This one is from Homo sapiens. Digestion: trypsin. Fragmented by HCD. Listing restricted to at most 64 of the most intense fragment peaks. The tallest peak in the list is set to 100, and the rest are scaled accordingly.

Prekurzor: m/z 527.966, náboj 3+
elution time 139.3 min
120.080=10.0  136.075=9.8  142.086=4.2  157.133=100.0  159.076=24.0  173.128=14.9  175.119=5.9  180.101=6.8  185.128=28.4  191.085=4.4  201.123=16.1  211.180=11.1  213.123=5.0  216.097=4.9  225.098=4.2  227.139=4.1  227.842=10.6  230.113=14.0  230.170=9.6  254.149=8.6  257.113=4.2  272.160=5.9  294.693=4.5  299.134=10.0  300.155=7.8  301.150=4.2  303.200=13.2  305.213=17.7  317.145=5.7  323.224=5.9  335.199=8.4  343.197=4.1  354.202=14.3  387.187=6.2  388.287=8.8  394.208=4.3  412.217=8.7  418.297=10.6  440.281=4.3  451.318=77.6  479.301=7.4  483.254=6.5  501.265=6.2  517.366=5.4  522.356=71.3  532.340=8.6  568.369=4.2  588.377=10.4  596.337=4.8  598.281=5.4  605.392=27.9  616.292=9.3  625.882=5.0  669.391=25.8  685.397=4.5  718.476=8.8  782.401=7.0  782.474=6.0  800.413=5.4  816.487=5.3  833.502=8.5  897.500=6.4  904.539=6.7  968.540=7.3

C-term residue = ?
Lysine, symbol K.

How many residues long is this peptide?
A total of 13 residues.

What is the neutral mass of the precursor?
Applying (m/z − 1.00728) × 3 yields 1580.876 Da.

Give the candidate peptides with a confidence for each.
AITGASLADIM[+15.9949]AK[+304.2071] 99%

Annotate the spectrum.
451.318 -> y1 +K[+304.2071], 522.356 -> y2 +A, 669.391 -> y3 +M[+15.9949], 335.199 -> y3++, 782.474 -> y4 +I, 897.500 -> y5 +D, 968.540 -> y6 +A, 185.128 -> b2 +AI, 343.197 -> b4 +TG, 501.265 -> b6 +AS, 800.413 -> b9 +LAD, 605.392 -> y3-CH4SO, 303.200 -> y3-CH4SO++, 718.476 -> y4-CH4SO, 833.502 -> y5-CH4SO, 904.539 -> y6-CH4SO, 483.254 -> b6-H2O, 596.337 -> b7-H2O, 782.401 -> b9-H2O, 157.133 -> a2, 159.076 -> int. TG, 173.128 -> int. SL-CO, 201.123 -> int. SL, 216.097 -> int. GAS, 230.113 -> int. TGA, 254.149 -> int. ITG-H2O, 272.160 -> int. ITG, 300.155 -> int. LAD, 317.145 -> int. TGAS, 387.187 -> int. SLAD, 305.213 -> cleaved tag